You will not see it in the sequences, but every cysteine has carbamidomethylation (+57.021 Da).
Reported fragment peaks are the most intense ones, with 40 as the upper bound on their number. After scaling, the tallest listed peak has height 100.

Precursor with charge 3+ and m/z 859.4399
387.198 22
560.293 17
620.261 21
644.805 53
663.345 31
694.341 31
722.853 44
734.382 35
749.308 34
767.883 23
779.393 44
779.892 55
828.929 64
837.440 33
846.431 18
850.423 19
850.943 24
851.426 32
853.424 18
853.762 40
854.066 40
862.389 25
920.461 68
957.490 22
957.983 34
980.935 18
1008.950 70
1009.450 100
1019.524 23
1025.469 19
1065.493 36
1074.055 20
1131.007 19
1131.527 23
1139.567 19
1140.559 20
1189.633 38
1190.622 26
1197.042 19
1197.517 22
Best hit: DGTHRFFVAEQVGLVWAYLPDR [fairly confident, 90%]
Modified residues: none | Molecular formula: C120H174N32O32 | Calculated mass: 2575.2972 Da | Error: +0.3 ppm | Intensity explained: 46% | Bond coverage: 8 of 21 | Neutral mass: 2575.298 Da | Stretches of unproven order: D1-Q11, Y18-L19, P20-R22
Annotation: 387.198 -> y3; 663.345 -> y5; 734.382 -> y6; 920.461 -> y7; 1019.524 -> y8; 1189.633 -> y10; 644.805 -> b11(2+); 694.341 -> b12(2+); 722.853 -> b13(2+); 779.393 -> b14(2+); 828.929 -> b15(2+); 957.490 -> b17(2+); 853.762 -> p-NH3(3+); 779.892 -> b14(2+) iso1; 957.983 -> b17(2+) iso1

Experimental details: The sample: run type: standard. Note that fragmentation was by HCD. The sample consists of synthetic peptides.